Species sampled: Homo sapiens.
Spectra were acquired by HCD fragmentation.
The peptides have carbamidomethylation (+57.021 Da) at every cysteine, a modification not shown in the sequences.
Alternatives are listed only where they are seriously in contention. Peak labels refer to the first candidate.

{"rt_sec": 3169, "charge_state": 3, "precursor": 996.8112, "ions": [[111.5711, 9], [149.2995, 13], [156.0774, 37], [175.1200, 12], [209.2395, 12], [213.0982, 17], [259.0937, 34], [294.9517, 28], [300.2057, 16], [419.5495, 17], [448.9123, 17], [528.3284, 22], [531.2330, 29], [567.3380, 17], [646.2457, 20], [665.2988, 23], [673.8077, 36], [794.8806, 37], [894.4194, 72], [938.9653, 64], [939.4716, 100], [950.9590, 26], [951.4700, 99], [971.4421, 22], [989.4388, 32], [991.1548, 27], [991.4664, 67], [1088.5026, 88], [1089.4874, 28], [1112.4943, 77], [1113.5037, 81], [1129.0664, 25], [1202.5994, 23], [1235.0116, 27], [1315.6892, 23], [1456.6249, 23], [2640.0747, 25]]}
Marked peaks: 156.0774 [y(1) +H]; 213.0982 [y(2) +G]; 531.2330 [y(5) +NGF]; 989.4388 [y(9)]; 1088.5026 [y(10) +V]; 938.9653 [y(17)^2]; 259.0937 [b(2) +EE]; 1112.4943 [b(9)]; 673.8077 [b(11)^2 +PH]; 894.4194 [b(15)^2]; 950.9590 [b(16)^2 +I]; 939.4716 [y(17)^2 isotope]; 1113.5037 [b(9) isotope]
Hits:
* EEITMEHLEPHLQAEIVETIDNGFGH (confidence 0.90)
PTMs: none
Calculated mass: 2987.3971 Da
Error: +4.9 ppm
Share of listed intensity explained: 52%
Cleavages seen: 9 of 25
Protein match: Torsin-3A (TOR3A, Q9H497)
Location: 295-320
Taxon: Homo sapiens
Neutral mass: 2987.412 Da
Residues the ladder does not order: I3-E9, P10-H11, L12-E15, E18-D21, N22-F24